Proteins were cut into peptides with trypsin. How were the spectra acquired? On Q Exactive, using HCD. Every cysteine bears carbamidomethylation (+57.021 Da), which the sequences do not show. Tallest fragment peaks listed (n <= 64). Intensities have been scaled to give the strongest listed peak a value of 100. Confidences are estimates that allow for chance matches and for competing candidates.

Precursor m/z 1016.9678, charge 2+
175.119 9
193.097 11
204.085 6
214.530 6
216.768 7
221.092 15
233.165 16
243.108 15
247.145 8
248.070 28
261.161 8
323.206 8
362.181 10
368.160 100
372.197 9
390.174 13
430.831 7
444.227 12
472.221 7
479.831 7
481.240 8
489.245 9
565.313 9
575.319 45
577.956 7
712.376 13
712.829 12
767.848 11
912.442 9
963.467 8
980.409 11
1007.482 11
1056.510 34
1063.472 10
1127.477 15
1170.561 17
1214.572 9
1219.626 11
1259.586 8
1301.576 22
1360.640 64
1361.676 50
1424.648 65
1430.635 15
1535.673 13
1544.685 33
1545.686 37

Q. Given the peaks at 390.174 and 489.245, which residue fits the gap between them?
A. The residue matching the gap of 99.071 is valine (V), residue mass 99.068.

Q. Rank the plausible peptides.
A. GANFVNEMNGSAEFYLNR
P(correct): 99%
Next best: n/a

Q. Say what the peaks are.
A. 175.119 y1 | 243.108 b3 | 362.181 a4 | 390.174 b4 | 472.221 b5-NH3 | 489.245 b5 | 565.313 y4 | 712.376 y5 | 912.442 y7 | 1056.510 y9 | 1170.561 y10 | 1301.576 y11 | 1430.635 y12 | 1544.685 y13 | 1545.686 y13+i

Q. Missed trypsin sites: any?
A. None present.

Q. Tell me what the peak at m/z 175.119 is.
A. The signal at m/z 175.119 corresponds to y1, namely the last residue (R), charge 1+.